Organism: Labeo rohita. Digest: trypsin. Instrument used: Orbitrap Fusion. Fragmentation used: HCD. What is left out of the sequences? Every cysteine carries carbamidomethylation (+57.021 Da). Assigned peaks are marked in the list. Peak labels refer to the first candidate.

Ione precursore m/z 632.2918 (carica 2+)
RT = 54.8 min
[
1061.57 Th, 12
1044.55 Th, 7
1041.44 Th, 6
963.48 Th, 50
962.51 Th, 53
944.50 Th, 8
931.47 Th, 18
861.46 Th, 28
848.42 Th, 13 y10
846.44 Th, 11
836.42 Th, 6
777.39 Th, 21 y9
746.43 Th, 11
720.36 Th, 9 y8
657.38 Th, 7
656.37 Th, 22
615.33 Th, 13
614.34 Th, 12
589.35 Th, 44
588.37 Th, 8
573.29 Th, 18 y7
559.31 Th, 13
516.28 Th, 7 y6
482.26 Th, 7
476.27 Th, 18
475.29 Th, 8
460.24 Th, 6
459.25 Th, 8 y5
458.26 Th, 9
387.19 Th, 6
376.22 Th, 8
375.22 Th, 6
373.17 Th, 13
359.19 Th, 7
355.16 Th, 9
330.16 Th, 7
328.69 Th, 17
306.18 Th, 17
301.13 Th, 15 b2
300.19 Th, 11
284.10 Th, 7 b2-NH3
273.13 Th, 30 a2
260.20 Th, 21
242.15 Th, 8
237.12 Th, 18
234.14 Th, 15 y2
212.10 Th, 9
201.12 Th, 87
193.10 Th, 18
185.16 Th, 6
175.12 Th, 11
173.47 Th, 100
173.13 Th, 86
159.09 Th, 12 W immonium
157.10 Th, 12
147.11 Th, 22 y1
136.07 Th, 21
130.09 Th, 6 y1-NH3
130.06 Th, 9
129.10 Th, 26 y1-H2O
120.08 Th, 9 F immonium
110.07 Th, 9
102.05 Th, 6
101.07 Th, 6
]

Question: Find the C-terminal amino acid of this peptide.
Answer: Lysine, K.

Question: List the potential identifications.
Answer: NWDAGFGGPGASK
Certainty: confident, 99%
Close rivals: n/a

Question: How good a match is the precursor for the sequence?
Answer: That is an error of +0.8 ppm, since the calculated m/z is 632.2913.

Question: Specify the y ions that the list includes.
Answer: y1, y2, y5, y6, y7, y8, y9 and y10.

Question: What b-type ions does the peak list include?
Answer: b2.

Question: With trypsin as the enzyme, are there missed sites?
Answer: No missed cleavages.